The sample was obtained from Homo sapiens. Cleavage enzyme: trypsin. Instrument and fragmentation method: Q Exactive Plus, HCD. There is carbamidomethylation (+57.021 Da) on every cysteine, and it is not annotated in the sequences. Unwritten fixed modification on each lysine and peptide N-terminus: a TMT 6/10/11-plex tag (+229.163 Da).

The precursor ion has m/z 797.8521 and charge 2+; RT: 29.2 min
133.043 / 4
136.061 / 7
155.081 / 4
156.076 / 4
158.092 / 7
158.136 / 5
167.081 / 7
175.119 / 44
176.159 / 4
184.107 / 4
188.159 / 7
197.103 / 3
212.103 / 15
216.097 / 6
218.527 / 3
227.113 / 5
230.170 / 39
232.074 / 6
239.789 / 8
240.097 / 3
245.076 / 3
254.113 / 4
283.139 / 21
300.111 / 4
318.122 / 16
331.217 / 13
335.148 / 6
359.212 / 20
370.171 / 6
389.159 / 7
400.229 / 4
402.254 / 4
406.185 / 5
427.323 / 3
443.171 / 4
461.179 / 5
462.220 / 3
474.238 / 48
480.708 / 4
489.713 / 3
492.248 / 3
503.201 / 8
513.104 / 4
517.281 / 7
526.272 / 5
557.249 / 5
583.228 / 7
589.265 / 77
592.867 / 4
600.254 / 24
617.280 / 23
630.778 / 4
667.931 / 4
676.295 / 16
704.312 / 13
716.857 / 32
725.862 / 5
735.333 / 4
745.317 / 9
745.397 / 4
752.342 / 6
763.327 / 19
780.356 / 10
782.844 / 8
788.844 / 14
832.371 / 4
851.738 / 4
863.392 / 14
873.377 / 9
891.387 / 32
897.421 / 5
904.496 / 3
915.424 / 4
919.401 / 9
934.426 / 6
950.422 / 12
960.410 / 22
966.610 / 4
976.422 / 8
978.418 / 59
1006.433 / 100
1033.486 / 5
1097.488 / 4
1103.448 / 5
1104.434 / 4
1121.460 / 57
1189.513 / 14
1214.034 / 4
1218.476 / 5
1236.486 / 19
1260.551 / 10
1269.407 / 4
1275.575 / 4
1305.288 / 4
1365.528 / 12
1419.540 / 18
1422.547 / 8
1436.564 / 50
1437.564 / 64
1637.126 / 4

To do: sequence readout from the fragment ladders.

The 2+ precursor at m/z 797.8521 corresponds to a neutral mass of 1593.690 Da.

y ions: C-terminus first, starting mass water plus a proton (19.018):
y1 175.119: +156.101 = R
y2 335.148: +160.029 = C(+57.02)
y3 406.185: +71.037 = A
y5 617.280: +211.095 = a gap that fits N + P (order open)
y6 704.312: +87.032 = S
y7 832.371: +128.059 = Q
y8 919.401: +87.030 = S
y9 1006.433: +87.032 = S
y10 1121.460: +115.027 = D
y11 1236.486: +115.026 = D
Taking the last y ion from MH+ leaves 358.21 = E with the terminal +229.16

From a start of one proton (1.007), the b ions read from the N-terminal end:
b1 359.212: +358.205 = E with the terminal +229.16
b2 474.238: +115.026 = D
b3 589.265: +115.027 = D
b4 676.295: +87.030 = S
b5 763.327: +87.032 = S
b6 891.387: +128.060 = Q
b7 978.418: +87.031 = S
b9 1189.513: +211.095 = a gap that fits N + P (order open)
b10 1260.551: +71.038 = A
Beyond the last b ion, up to the whole peptide (MH+, less water): 316.14 = a gap that fits C(+57.02) + R (order open)

The steps fix EDDSSQS(211.095 Da)ACR, where a mass stands for residues that they leave open.

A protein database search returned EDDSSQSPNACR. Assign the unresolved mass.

The gap of 211.095 is PN, calculated 211.096.
The whole peptide comes to 1593.689 Da, against 1593.690 measured.

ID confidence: firm
Assigned peaks: {"133.043": "C(cam) immonium", "158.092": "y1-17", "175.119": "y1", "184.107": "int(PN-28)", "212.103": "int(PN)", "216.097": "int(SQ)", "230.170": "whole tag", "232.074": "int(AC)", "283.139": "int(PNA)", "318.122": "y2-17", "331.217": "a1", "335.148": "y2", "359.212": "b1", "370.171": "int(SPNA)", "389.159": "y3-17", "406.185": "y3", "443.171": "int(PNAC)", "474.238": "b2", "503.201": "y4-17", "589.265": "b3", "600.254": "y5-17", "617.280": "y5", "676.295": "b4", "704.312": "y6", "735.333": "a5", "745.317": "b5-18", "763.327": "b5", "788.844": "p-18^2", "832.371": "y7", "863.392": "a6", "873.377": "b6-18", "891.387": "b6", "919.401": "y8", "950.422": "a7", "960.410": "b7-18", "978.418": "b7", "1006.433": "y9", "1103.448": "y10-18", "1104.434": "y10-17", "1121.460": "y10", "1189.513": "b9", "1218.476": "y11-18", "1236.486": "y11", "1260.551": "b10"}